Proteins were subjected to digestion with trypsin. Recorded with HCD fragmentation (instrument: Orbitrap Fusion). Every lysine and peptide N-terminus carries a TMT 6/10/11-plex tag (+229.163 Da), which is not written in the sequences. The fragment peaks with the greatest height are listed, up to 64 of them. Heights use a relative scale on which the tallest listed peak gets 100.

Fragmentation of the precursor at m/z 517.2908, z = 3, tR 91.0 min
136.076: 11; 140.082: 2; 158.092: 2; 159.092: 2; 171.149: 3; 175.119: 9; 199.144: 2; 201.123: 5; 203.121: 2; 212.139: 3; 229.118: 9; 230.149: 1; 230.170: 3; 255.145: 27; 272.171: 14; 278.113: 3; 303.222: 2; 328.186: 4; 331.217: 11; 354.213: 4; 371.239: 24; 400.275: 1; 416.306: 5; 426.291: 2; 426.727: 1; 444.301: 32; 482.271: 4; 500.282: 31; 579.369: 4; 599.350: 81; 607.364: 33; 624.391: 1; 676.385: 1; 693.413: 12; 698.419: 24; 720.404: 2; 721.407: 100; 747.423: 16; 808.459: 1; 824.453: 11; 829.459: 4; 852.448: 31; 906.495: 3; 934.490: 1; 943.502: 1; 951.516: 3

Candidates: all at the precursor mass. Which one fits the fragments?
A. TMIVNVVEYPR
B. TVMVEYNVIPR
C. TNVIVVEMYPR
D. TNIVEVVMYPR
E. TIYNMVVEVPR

E

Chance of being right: 99%
Ion assignments: 136.08 is immonium Y, 158.09 is y1-NH3+, 171.15 is int VV-CO, 175.12 is y1+, 199.14 is int VV, 201.12 is int VE-CO, 229.12 is int VE, 230.17 is whole tag, 255.15 is y2-NH3+, 272.17 is y2+, 278.11 is int YN, 303.22 is a1+, 328.19 is int VVE, 331.22 is b1+, 354.21 is y3-NH3+, 371.24 is y3+, 416.31 is a2+, 426.29 is b2-H2O+, 444.30 is b2+, 482.27 is y4-H2O+, 500.28 is y4+, 579.37 is a3+, 599.35 is y5+, 607.36 is b3+, 693.41 is a4+, 698.42 is y6+, 721.41 is b4+, 824.45 is a5+, 829.46 is y7+, 852.45 is b5+, 934.49 is b6-NH3+, 943.50 is y8+, 951.52 is b6+